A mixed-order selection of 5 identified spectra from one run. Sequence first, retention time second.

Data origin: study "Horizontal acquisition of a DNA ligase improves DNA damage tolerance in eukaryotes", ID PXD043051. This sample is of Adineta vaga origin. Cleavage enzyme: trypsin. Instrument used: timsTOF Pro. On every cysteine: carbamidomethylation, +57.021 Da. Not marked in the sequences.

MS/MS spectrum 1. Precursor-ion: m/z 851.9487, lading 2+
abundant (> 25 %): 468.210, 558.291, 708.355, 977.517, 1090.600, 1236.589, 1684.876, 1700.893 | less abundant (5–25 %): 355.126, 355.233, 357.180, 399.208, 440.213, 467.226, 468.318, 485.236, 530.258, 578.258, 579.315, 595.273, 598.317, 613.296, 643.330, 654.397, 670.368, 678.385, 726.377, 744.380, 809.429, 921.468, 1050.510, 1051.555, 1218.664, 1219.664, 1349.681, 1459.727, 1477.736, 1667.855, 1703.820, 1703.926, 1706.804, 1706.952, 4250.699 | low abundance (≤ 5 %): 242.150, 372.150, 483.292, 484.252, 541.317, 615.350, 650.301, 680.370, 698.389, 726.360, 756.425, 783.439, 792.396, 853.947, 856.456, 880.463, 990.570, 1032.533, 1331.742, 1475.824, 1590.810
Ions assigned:
  579.315 y(5)
  678.385 y(6)
  809.429 y(7)
  880.463 y(8)
  977.517 y(9)
  1090.600 y(10)
  1218.664 y(11)
  1331.742 y(12)
  372.150 b(3)
  485.236 b(4)
  613.296 b(5)
  726.377 b(6)
  792.396 y(7)-NH3
  355.126 b(3)-NH3
  467.226 b(4)-H2O
  468.210 b(4)-NH3
  355.233 int(LQL)
  399.208 int(PAMV)
  643.330 int(PAMVML)
Proposed peptide: QQDLQLPAMVMLTSK, 0.99
tR = 79.0 min

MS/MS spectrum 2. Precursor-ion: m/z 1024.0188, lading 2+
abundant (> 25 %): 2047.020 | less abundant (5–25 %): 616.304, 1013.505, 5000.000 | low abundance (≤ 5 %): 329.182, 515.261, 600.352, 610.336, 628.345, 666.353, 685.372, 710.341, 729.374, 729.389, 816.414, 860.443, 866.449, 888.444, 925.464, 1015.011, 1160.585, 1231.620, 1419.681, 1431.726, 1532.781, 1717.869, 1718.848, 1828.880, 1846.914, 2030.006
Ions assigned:
  616.304 y(5)
  729.389 y(6)
  866.449 y(7)
  1160.585 y(9)
  1231.620 y(10)
  1419.681 y(12)
  710.341 y(12)++
  1532.781 y(13)
  1718.848 y(14)
  1846.914 y(15)
  329.182 b(3)
  515.261 b(4)
  628.345 b(5)
  685.372 b(6)
  816.414 b(7)
  1431.726 b(12)
  1828.880 y(15)-H2O
  610.336 b(5)-H2O
  600.352 a(5)
  1015.011 prec-H2O++
  2047.020 prec
Proposed peptide: SLQWLGMAFFHIPETNR, 0.99
tR = 89.8 min

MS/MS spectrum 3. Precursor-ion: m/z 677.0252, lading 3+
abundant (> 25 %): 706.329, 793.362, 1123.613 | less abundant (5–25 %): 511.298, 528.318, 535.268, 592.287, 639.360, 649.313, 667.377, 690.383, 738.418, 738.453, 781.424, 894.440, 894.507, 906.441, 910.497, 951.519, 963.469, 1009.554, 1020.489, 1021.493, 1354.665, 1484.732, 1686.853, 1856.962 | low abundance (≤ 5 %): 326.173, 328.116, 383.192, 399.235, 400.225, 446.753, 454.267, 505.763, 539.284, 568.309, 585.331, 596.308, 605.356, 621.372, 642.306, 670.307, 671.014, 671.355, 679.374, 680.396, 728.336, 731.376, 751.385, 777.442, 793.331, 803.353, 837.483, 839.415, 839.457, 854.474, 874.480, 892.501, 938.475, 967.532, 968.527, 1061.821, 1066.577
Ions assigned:
  535.268 y(4)
  592.287 y(5)
  649.313 y(6)
  706.329 y(7)
  793.362 y(8)
  906.441 y(9)
  963.469 y(10)
  1020.489 y(11)
  751.385 y(16)++
  1686.853 y(18)
  1856.962 y(20)
  400.225 b(5)
  528.318 b(6)
  738.453 b(8)
  910.497 b(10)
  1009.554 b(11)
  1066.577 b(12)
  1123.613 b(13)
  1484.732 y(16)-NH3
  892.501 b(10)-H2O
  446.753 b(10)-H2O++
  671.014 prec-H2O+++
  671.355 prec-NH3+++
  326.173 int(PLD)
  383.192 int(PLDG)
  454.267 int(KPLD)
  539.284 int(PLDGVG)
  1021.493 y(11) 13C
Proposed peptide: ATGLGKPLDGVGGLSGGGCVTR, 0.99
tR = 46.0 min

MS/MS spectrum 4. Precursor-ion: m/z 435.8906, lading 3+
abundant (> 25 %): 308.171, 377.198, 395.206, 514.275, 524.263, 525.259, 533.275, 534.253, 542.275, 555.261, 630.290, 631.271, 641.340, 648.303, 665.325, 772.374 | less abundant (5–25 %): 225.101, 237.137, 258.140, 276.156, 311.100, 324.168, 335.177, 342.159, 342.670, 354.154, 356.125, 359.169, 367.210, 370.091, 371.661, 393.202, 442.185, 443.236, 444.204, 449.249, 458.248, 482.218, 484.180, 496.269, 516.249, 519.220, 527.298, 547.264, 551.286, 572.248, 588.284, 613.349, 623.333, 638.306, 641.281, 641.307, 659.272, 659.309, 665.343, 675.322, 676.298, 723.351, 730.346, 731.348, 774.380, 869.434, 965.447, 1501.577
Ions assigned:
  276.156 y(2)
  551.286 y(4)
  665.325 y(5)
  308.171 b(3)
  395.206 b(4)
  542.275 b(5)
  641.340 b(6)
  258.140 y(2)-H2O
  533.275 y(4)-H2O
  534.253 y(4)-NH3
  648.303 y(5)-NH3
  377.198 b(4)-H2O
  524.263 b(5)-H2O
  623.333 b(6)-H2O
  367.210 a(4)
  514.275 a(5)
  613.349 a(6)
  225.101 int(HS)
  237.137 int(VH)
  324.168 int(VHS)
  519.220 int(NQFE)
Proposed peptide: AVHSFVNQFEK, 0.99
tR = 28.7 min

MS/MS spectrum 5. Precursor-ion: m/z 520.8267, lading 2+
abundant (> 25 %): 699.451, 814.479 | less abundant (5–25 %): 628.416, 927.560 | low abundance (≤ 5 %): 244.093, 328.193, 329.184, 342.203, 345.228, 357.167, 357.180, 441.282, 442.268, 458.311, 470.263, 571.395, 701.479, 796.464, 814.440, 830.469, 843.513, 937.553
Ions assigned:
  345.228 y(3)
  458.311 y(4)
  571.395 y(5)
  628.416 y(6)
  699.451 y(7)
  814.479 y(8)
  927.560 y(9)
  342.203 b(3)
  470.263 b(5)
  328.193 y(3)-NH3
  441.282 y(4)-NH3
  796.464 y(8)-H2O
  442.268 a(5)
  244.093 int(DAG)
  357.180 int(IDAG)
Proposed peptide: LIDAGIIGIR, 0.99
tR = 62.4 min